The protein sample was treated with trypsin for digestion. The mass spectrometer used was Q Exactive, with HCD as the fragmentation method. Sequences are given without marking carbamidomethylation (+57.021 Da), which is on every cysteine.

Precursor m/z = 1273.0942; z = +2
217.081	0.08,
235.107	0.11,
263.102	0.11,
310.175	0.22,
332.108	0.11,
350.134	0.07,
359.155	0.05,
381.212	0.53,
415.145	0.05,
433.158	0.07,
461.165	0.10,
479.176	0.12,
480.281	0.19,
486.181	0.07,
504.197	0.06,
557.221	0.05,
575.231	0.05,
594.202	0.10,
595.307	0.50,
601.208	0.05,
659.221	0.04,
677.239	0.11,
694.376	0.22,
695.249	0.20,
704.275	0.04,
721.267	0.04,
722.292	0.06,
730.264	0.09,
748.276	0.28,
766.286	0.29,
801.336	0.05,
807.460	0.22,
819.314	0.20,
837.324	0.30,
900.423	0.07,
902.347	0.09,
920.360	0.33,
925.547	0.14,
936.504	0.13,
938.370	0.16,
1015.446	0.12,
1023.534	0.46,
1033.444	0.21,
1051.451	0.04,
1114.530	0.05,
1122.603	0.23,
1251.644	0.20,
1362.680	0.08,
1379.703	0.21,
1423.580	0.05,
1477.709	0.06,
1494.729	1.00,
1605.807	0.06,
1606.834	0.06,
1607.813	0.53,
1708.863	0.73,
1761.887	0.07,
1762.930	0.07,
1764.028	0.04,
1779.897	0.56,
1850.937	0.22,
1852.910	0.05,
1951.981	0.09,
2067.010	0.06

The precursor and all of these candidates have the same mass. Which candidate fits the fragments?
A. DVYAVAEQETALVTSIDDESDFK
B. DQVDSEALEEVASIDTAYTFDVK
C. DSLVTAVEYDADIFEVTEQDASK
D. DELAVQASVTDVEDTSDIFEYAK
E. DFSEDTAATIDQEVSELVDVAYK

(E)
Per candidate, the matched b and y ions number 0 for A, 0 for B, 1 for C, 1 for D and 28 for E.

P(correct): 99%
Fragment ions: y13 = 1494.729; y15 = 1708.863; y16 = 1779.897; y3 = 381.212; y14 = 1607.813; y5 = 595.307; y9 = 1023.534; b9-H2O = 920.360; b8 = 837.324; b7 = 766.286; b7-H2O = 748.276; y10 = 1122.603; y6 = 694.376; y17 = 1850.937; y7 = 807.460; y2 = 310.175; y12 = 1379.703; b10-H2O = 1033.444; b6 = 695.249; y11 = 1251.644; b8-H2O = 819.314; y4 = 480.281; b9 = 938.370; y8 = 936.504; b4 = 479.176; a2 = 235.107; internal SED = 332.108; b6-H2O = 677.239; b2 = 263.102; b5 = 594.202; b4-H2O = 461.165; y18 = 1951.981; y12-NH3 = 1362.680; internal SE = 217.081; internal SEDT = 433.158; b3 = 350.134; y16-H2O = 1761.887; y19 = 2067.010; y13-NH3 = 1477.709; b13 = 1423.580; internal DTAA = 359.155; b10 = 1051.451